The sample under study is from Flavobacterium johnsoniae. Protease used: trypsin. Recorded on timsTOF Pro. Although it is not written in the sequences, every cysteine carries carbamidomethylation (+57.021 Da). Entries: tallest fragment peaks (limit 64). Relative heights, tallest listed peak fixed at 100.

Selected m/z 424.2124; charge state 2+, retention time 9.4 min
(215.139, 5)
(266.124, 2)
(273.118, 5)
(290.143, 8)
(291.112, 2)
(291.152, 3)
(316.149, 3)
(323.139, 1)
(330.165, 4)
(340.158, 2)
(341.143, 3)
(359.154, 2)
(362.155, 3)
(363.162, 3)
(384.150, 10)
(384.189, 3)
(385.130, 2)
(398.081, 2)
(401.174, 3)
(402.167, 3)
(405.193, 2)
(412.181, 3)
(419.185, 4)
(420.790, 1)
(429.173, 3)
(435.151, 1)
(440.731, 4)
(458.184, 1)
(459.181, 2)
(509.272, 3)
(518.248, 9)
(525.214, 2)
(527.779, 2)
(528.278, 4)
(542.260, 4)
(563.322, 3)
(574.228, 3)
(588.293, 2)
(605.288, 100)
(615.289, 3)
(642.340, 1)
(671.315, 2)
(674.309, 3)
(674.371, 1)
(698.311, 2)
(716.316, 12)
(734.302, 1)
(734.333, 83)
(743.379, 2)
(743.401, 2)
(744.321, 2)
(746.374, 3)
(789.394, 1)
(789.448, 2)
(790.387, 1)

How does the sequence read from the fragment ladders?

A neutral mass of 846.410 Da follows from the precursor at m/z 424.2124 with charge 2+.

y ions: C-terminus first, starting mass water plus a proton (19.018):
y2 290.143: +271.125 = possibly D + R
y3 419.185: +129.042 = E
y4 518.248: +99.063 = V
y5 605.288: +87.040 = S
y6 734.333: +129.045 = E
Spacing between the final y ion and MH+: 113.08 = L/I

The steps fix LESVE[271.125], where a mass stands for residues that they leave open. Leu and Ile weigh the same, so both are written L.

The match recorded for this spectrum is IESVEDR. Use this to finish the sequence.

271.125: DR, 271.128 by calculation
The whole peptide comes to 846.408 Da, against 846.410 measured.

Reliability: 0.99
Peak identities: {"290.14": "y2", "419.19": "y3", "518.25": "y4", "605.29": "y5", "734.33": "y6", "330.17": "b3", "273.12": "y2-NH3", "401.17": "y3-H2O", "402.17": "y3-NH3", "716.32": "y6-H2O", "359.15": "y6-NH3 2+", "215.14": "a2", "316.15": "internal-ESV"}